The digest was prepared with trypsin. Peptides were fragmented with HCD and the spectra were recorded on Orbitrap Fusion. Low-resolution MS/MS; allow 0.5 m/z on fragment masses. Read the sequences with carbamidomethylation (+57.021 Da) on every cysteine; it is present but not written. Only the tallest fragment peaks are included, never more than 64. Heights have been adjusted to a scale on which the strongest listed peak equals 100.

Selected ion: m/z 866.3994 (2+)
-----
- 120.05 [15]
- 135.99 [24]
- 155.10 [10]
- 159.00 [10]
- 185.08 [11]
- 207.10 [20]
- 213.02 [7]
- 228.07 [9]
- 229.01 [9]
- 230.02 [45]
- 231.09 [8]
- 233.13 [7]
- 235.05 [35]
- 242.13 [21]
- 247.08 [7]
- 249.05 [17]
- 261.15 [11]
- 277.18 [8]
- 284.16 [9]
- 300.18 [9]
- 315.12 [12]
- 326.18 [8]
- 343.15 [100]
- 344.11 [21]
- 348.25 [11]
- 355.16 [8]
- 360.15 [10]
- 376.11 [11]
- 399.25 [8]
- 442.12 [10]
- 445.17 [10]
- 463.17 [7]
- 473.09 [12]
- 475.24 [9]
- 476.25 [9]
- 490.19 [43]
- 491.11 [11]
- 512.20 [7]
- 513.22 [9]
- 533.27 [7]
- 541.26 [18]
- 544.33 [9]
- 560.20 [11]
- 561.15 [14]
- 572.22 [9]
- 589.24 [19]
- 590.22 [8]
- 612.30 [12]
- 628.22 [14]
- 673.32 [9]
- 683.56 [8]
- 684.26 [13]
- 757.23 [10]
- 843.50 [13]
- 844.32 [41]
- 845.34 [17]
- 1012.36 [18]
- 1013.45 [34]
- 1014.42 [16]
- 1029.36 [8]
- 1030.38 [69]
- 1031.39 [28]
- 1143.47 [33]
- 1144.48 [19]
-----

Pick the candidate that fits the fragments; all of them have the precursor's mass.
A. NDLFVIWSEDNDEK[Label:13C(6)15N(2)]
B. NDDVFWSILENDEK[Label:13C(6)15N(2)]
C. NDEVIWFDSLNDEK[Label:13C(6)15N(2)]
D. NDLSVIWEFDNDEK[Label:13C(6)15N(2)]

Option A.

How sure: almost certain
Assigned peaks: 155.10 -> y1 +K[Label:13C(6)15N(2)], 284.16 -> y2 +E, 399.25 -> y3 +D, 513.22 -> y4 +N, 628.22 -> y5 +D, 757.23 -> y6 +E, 844.32 -> y7 +S, 1030.38 -> y8 +W, 1143.47 -> y9 +I, 230.02 -> b2 +ND, 343.15 -> b3 +L, 490.19 -> b4 +F, 589.24 -> b5 +V, 1012.36 -> y8-H2O, 213.02 -> b2-NH3, 326.18 -> b3-NH3, 473.09 -> b4-NH3, 572.22 -> b5-NH3, 684.26 -> b6-H2O, 315.12 -> a3, 120.05 -> immonium F, 159.00 -> immonium W, 491.11 -> b4 M+1, 590.22 -> b5 M+1, 845.34 -> y7 M+1, 1031.39 -> y8 M+1, 1144.48 -> y9 M+1